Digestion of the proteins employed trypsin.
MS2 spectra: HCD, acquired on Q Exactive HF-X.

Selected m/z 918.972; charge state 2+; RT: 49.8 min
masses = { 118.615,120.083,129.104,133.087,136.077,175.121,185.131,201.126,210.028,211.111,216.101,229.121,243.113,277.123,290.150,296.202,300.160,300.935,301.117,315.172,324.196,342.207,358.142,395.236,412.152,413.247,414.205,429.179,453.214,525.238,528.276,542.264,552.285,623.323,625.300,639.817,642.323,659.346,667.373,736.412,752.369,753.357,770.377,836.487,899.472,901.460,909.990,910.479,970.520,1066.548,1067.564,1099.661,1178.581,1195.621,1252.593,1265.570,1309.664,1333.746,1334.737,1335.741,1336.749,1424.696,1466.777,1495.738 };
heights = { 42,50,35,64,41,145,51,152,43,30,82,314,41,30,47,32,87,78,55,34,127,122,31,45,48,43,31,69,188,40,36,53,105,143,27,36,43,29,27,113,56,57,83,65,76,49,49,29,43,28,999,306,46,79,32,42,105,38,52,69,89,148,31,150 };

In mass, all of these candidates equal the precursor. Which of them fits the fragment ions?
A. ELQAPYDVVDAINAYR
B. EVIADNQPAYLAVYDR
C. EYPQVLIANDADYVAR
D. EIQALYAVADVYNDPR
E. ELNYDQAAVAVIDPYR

The answer is B.

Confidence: secure, 99%
Annotation: 136.08 imm. Y, 175.12 y1, 185.13 internal IA, 201.13 a2, 211.11 b2-H2O, 229.12 b2, 243.11 internal NQ, 290.15 y2, 300.16 internal IAD, 301.12 internal ADN, 324.20 b3-H2O, 342.21 b3, 358.14 internal DNQ, 395.24 b4-H2O, 413.25 b4, 414.21 internal IADN, 429.18 internal ADNQ, 453.21 y3, 528.28 b5, 552.29 y4, 623.32 y5, 642.32 b6, 736.41 y6, 752.37 b7-H2O, 753.36 b7-NH3, 770.38 b7, 899.47 y7, 970.52 y8, 1067.56 y9, 1195.62 y10, 1309.66 y11, 1424.70 y12, 1495.74 y13